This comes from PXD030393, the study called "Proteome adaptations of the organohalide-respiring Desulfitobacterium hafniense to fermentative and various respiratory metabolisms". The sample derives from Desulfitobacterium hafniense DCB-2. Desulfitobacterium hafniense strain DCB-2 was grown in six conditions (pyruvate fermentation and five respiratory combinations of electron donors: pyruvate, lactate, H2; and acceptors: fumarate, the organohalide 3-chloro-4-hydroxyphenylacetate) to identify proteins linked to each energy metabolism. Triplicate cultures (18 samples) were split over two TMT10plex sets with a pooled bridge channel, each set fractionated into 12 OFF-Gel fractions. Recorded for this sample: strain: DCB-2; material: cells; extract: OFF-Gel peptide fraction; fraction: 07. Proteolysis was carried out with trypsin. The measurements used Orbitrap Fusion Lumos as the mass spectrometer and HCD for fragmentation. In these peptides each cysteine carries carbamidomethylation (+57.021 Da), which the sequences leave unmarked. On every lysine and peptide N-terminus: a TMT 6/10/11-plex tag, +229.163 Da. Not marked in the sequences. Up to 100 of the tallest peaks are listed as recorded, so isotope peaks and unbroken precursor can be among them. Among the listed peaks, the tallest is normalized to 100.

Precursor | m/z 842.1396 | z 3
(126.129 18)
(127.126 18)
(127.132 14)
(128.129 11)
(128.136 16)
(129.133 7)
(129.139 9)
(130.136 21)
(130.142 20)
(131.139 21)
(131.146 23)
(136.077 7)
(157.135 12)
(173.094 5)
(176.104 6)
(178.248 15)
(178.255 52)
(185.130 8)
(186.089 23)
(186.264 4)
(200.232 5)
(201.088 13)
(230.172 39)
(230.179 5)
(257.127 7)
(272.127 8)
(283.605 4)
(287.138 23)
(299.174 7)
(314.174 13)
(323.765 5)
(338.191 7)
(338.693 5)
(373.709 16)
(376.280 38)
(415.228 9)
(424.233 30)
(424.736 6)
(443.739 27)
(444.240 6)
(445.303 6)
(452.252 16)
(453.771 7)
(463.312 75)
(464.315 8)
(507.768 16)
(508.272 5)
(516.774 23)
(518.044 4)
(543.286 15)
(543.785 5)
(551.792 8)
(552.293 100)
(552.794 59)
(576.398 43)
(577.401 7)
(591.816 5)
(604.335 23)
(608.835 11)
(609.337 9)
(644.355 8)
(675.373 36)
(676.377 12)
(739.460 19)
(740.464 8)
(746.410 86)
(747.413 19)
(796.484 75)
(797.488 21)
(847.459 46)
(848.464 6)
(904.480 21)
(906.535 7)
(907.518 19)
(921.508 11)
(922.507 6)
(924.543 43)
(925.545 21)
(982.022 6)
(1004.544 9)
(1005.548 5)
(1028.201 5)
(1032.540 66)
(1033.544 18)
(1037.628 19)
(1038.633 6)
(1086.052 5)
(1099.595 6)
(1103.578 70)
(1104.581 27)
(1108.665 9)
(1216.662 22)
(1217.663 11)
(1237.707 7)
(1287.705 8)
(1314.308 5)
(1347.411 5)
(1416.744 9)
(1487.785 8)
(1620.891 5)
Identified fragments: 376.280: y(1) +K; 463.312: y(2) +S; 576.398: y(3) +L; 739.460: y(4) +Y; 796.484: y(5) +G; 924.543: y(6) +Q; 1037.628: y(7) +I; 1108.665: y(8) +A; 1237.707: y(9) +E; 1099.595: y(19)^2; 604.335: b(3) +PYN; 675.373: b(4) +A; 746.410: b(5) +A; 847.459: b(6) +T; 904.480: b(7) +G; 1032.540: b(8) +Q; 1103.578: b(9) +A; 1216.662: b(10) +L; 1287.705: b(11) +A; 1416.744: b(12) +E; 1487.785: b(13) +A; 445.303: y(2)-H2O; 906.535: y(6)-H2O; 907.518: y(6)-NH3; 453.771: y(6)-H2O^2; 1004.544: a(8); 157.135: internal AL-CO; 173.094: internal AT; 185.130: internal AL; 186.089: internal NA; 201.088: internal AE; 257.127: internal NAA; 272.127: internal AEA; 287.138: internal TGQ; 299.174: internal IQG; 314.174: internal LAE; 136.077: imm. Y; 230.172: intact tag; 126.129: reporter; 127.126: reporter; 127.132: reporter; 128.129: reporter; 128.136: reporter; 129.133: reporter; 129.139: reporter; 130.136: reporter; 130.142: reporter; 131.139: reporter; 131.146: reporter; 464.315: y(2) isotope; 577.401: y(3) isotope; 676.377: b(4) isotope; 740.464: y(4) isotope; 747.413: b(5) isotope; 797.488: y(5) isotope; 848.464: b(6) isotope; 925.545: y(6) isotope; 1005.548: a(8) isotope; 1033.544: b(8) isotope; 1038.633: y(7) isotope; 1104.581: b(9) isotope; 1217.663: b(10) isotope
Peptide matches:
1. PYNAATGQALAEAIQGYLSK (confident, 99%)
Modified residues: only the fixed ones | Theoretical neutral mass: 2523.3739 Da | Error: +9.1 ppm | Explained intensity: 71% | Cleavages seen: 18 of 19 | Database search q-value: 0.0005 | Source protein: 4-phytase (Dhaf_0453, B8G1Z7) | Residues: 377-396